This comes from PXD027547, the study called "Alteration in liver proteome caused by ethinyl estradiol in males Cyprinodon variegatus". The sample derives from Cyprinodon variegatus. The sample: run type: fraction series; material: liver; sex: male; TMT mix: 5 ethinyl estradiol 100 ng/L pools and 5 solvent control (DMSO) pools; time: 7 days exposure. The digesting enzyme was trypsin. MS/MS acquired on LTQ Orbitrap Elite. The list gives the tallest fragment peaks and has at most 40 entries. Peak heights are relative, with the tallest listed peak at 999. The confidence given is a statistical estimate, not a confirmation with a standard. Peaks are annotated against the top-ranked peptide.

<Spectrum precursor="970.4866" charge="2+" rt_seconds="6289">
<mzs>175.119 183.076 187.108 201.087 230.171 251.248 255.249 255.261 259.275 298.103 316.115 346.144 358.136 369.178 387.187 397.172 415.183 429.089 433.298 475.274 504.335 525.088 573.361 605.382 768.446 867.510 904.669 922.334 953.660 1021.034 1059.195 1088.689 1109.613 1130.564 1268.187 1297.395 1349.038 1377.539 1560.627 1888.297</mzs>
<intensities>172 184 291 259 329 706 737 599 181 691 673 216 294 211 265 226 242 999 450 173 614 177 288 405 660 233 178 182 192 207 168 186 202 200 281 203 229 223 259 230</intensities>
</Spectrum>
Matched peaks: {"y2": 433.298, "y3": 504.335, "y4": 605.382, "y5": 768.446, "y6": 867.510, "y9": 1109.613, "b2": 201.087, "b3": 316.115, "b4": 415.183, "b2-H2O": 183.076, "b3-H2O": 298.103, "b4-H2O": 397.172, "a4": 387.187, "int. DVM": 346.144, "int. DGGQ": 358.136, "intact tag": 230.171}
Proposed peptides:
* EADVMAVDGGQVYTAGK[TMT6plex], probability 99%
Formula: C80[13C]4H135N20[15N]O29S; Theoretical neutral mass: 1938.9560 Da; Mass error: +1.4 ppm; Intensity explained: 45%; Backbone bonds with an ion: 9 of 16; From protein: Serotransferrin (A0A3Q2DRA0); Protein positions: 387-403; Protein's organism: Cyprinodon variegatus; Measured neutral mass: 1938.959 Da; Order not shown by the fragments: E1-A2, M5-D8, G9-Q11, G16-K17